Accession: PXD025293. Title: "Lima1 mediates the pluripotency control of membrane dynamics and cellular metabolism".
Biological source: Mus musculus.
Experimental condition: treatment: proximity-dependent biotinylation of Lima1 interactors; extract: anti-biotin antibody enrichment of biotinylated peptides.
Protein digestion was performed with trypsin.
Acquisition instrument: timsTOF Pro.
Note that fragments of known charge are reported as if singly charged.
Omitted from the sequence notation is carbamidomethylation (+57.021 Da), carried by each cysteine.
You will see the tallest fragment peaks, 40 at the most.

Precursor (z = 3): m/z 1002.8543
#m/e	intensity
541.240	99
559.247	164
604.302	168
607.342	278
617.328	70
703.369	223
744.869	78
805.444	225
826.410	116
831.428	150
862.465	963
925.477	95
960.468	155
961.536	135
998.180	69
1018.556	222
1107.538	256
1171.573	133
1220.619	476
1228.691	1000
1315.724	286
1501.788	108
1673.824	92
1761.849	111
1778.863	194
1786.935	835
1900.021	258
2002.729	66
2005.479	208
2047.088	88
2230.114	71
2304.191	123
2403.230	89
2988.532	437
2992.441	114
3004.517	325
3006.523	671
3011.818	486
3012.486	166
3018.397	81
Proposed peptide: LM(ox)ETIVQEFLPTSWSPIGVGPTPSLYK [high]
PTMs: oxidation on M2 | Formula: C140H216N30O41S | Calculated mass: 3005.5460 Da | Intensity explained: 65% | Cleavages seen: 13 of 26 | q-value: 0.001 | Order taken from the database: L1-I5, P11-W14, P16-I17, P21-T22, P23-K27
Labelled peaks:
mz,ion
559.247,PTSWS internal
604.302,b5
607.342,y5
703.369,b6
805.444,y7
831.428,b7
862.465,y8
960.468,b8
961.536,y9
1018.556,y10
1107.538,b9
1220.619,b10
1228.691,y12
1315.724,y13
1673.824,b14-H2O
1761.849,b15-NH3
1778.863,b15
1786.935,y17
1900.021,y18
2047.088,y19
2304.191,y21